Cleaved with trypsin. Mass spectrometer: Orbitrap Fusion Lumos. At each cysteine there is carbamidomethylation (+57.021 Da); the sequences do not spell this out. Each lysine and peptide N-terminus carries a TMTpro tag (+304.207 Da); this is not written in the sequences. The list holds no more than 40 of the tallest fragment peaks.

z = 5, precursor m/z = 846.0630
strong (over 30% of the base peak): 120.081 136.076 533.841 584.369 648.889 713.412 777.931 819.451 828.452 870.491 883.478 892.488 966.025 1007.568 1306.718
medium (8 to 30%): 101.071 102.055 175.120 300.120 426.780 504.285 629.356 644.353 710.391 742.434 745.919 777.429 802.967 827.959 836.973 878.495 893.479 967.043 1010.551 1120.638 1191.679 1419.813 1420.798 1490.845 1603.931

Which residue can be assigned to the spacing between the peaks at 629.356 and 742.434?
Taking the difference yields 113.078, in agreement with leucine or isoleucine (L/I), residue mass 113.084.

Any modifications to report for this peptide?
None to report.

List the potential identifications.
  KDTLTEEETQFYISETVLAIDAIHQLGFIHR | 99%

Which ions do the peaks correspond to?
immonium Q 101.071
immonium E 102.055
immonium F 120.081
immonium Y 136.076
y1 175.120
b2^2 426.780
y8^2 504.285
b4^2 533.841
b5^2 584.369
y5 629.356
b6^2 648.889
y12^2 710.391
b7^2 713.412
y6 742.434
y13^2 745.919
b8^2 777.931
b9-H2O^2 819.451
b9^2 828.452
y7 870.491
b10-H2O^2 883.478
b10^2 892.488
b11^2 966.025
y17^2 967.043
y8 1007.568
y18^2 1010.551
y9 1120.638
y10 1191.679
y11 1306.718
y12 1419.813
y13 1490.845
y14 1603.931